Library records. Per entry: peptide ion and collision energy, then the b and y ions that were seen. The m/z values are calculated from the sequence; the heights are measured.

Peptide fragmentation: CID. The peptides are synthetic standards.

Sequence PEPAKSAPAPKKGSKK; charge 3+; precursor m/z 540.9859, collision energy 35
210.134	1	y4++
227.103	19	b2
262.147	1	b5++
274.182	1	y5++
275.208	1	y2
324.155	1	b3
338.229	1	y6++
341.182	1	b7++
362.240	1	y3
386.756	4	y7++
389.708	1	b8++
395.193	2	b4
419.261	2	y4
422.274	1	y8++
425.227	2	b9++
470.801	4	y9++
473.753	1	b10++
506.319	2	y10++
523.287	16	b5
547.356	2	y5
549.835	4	y11++
601.848	2	b12++
610.320	1	b6
613.883	8	y12++
630.359	1	b13++
649.401	5	y13++
673.875	2	b14++
675.451	1	y6
681.357	3	b7
697.928	100	y14++
737.922	29	b15++
762.449	4	y15++
772.504	4	y7
778.409	1	b8
843.541	1	y8
849.446	3	b9
940.594	5	y9
1011.631	1	y10
1074.594	1	b11
1098.663	1	y11
1202.689	1	b12
1226.758	1	y12

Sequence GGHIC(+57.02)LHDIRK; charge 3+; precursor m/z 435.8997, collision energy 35
147.113	1	y1
183.100	1	b4++
208.653	2	y3++
252.109	21	b3
263.116	1	b5++
266.166	2	y4++
303.214	2	y2
319.658	1	b6++
334.696	14	y5++
365.193	9	b4
388.187	30	b7++
391.238	19	y6++
416.298	36	y3
445.701	20	b8++
471.253	28	y7++
502.243	2	b9++
525.224	5	b5
527.795	89	y8++
531.325	100	y4
580.293	5	b10++
596.324	15	y9++
638.308	7	b6
668.384	7	y5
775.367	1	b7
781.468	2	y6
890.394	7	b8
941.499	1	y7
1003.478	1	b9

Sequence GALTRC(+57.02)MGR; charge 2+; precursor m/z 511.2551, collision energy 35
175.119	32	y1
232.140	25	y2
242.150	19	b3
250.153	2	b5++
262.109	2	y4++
330.168	8	b6++
340.160	7	y5++
343.198	21	b4
363.181	31	y3
390.684	21	y6++
395.689	5	b7++
424.199	10	b8++
447.226	43	y7++
482.744	36	y8++
499.299	66	b5
523.212	89	y4
659.329	21	b6
679.313	9	y5
780.360	33	y6
790.370	50	b7
847.391	100	b8
893.444	19	y7

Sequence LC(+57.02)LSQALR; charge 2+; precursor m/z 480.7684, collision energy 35
175.119	5	y1
244.153	2	y4++
274.122	41	b2
288.203	5	y2
344.211	1	y6++
359.240	9	y3
387.206	16	b3
424.226	16	y7++
474.238	2	b4
487.299	5	y4
574.331	46	y5
602.297	3	b5
673.334	2	b6
687.415	100	y6
786.418	3	b7
847.445	5	y7